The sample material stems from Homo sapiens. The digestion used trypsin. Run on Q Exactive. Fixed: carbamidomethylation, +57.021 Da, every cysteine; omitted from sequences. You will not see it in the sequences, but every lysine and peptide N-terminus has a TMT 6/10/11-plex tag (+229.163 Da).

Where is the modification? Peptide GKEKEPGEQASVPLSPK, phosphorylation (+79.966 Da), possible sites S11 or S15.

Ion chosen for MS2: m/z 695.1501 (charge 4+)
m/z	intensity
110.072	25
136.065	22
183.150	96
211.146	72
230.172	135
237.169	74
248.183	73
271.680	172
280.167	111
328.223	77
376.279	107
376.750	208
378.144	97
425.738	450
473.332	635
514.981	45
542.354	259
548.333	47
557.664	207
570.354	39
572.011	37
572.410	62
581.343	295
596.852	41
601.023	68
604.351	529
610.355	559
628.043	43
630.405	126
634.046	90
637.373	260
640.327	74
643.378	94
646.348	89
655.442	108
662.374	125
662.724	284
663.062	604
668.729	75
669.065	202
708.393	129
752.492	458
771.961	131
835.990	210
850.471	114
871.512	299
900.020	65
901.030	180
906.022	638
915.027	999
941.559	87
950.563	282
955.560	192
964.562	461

S15 is the modified position, so the peptide reads GKEKEPGEQASVPLS(+79.97)PK. S15 accounts for b11³⁺ at 610.355, b11²⁺ at 915.027 and b12²⁺ at 964.562, which S11 cannot do.

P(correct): 99%
Peak identities: internal PL-CO = 183.150, internal PL = 211.146, intact tag = 230.172, y2²⁺ = 237.169, y3-H3PO4²⁺ = 271.680, y4-H3PO4²⁺ = 328.223, y1 = 376.279, y5-H3PO4²⁺ = 376.750, internal PLS(+79.97) = 378.144, y5²⁺ = 425.738, y2 = 473.332, b8³⁺ = 514.981, y3-H3PO4 = 542.354, b9³⁺ = 557.664, b10³⁺ = 581.343, b11³⁺ = 610.355, b5²⁺ = 630.405, y3 = 640.327, b12³⁺ = 643.378, y4-H3PO4 = 655.442, y5-H3PO4 = 752.492, b8²⁺ = 771.961, b9²⁺ = 835.990, y5 = 850.471, b10²⁺ = 871.512, b11-H2O²⁺ = 906.022, b11²⁺ = 915.027, b12-H2O²⁺ = 955.560, b12²⁺ = 964.562